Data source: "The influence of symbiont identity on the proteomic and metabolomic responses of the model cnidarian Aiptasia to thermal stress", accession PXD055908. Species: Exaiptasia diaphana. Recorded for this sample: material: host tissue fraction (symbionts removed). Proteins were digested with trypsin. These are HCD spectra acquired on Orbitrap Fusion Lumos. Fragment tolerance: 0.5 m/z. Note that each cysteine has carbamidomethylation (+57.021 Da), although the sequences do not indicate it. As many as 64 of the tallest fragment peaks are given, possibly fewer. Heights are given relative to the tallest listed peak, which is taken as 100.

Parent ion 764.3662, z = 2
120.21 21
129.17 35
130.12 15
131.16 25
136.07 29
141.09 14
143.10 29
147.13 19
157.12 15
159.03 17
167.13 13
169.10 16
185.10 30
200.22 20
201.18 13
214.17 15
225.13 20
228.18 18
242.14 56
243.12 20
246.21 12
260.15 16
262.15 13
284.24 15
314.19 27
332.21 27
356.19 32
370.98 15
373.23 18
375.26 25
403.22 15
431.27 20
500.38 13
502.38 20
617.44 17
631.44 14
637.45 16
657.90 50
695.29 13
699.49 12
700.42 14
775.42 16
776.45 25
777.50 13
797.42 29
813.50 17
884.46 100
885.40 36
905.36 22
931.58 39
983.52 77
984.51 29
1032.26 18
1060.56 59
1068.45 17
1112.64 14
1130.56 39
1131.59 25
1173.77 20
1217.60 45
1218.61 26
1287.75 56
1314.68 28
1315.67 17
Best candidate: AAAPSFVSCFDLSR - firm
Monoisotopic mass: 1526.7188 Da
Precursor error: -0.6 ppm
Cleavages seen: 10 of 13
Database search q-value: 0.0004
Protein: Acetylserotonin O-methyltransferase (A0A913XZE6)
Protein positions: 172-185
Organism: Exaiptasia diaphana
Observed mass: 1526.718 Da
Order not shown by the fragments: F10-D11, S13-R14
Peak identities:
120.21  Imm-F
143.10  b2+
157.12  y1-H2O+
214.17  b3+
262.15  y2+
375.26  y3+
637.45  y5+
657.90  y11++
797.42  y6+
884.46  y7+
885.40  y7+ iso1
983.52  y8+
984.51  y8+ iso1
1130.56  y9+
1131.59  y9+ iso1
1217.60  y10+
1218.61  y10+ iso1
1314.68  y11+
1315.67  y11+ iso1